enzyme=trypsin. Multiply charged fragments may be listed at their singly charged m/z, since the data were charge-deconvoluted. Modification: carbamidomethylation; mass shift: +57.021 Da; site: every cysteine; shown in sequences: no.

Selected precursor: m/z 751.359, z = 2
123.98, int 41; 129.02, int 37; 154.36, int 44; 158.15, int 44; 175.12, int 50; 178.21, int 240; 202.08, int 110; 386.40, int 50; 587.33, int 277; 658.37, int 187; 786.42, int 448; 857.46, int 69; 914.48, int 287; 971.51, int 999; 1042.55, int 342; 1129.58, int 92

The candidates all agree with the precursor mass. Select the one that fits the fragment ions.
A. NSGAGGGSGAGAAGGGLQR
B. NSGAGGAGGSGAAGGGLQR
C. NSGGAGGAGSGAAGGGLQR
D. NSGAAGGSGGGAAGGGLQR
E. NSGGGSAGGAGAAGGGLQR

Option E.

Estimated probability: 99%
Ion assignments:
175.12	y1
202.08	b2
587.33	y6
658.37	y7
786.42	y9
857.46	y10
914.48	y11
971.51	y12
1042.55	y13
1129.58	y14